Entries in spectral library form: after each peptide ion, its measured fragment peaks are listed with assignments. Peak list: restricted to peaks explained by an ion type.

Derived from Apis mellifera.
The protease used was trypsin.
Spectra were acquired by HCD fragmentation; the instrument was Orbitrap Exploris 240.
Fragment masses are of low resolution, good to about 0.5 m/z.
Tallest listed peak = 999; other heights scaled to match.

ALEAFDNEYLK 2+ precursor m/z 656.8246
mz:120.24 ab:410 imm F
mz:129.26 ab:206 y1-H2O
mz:136.24 ab:702 imm Y
mz:147.23 ab:311 y1
mz:157.26 ab:999 a2
mz:185.22 ab:605 b2
mz:243.25 ab:152 y2-NH3
mz:260.26 ab:141 y2
mz:314.23 ab:144 b3
mz:423.34 ab:130 y3
mz:666.36 ab:81 y5
mz:781.47 ab:119 y6
mz:999.60 ab:109 y8
Match probability: 0.99

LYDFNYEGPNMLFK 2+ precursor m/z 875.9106
mz:136.13 ab:999 imm Y
mz:147.12 ab:255 y1
mz:249.23 ab:793 a2
mz:277.16 ab:383 b2
mz:294.21 ab:226 y2
mz:389.19 ab:183 y3-H2O
mz:392.29 ab:347 b3
mz:407.25 ab:197 y3
mz:511.25 ab:224 a4
mz:749.39 ab:220 y6
mz:806.42 ab:227 y7
Match probability: 0.99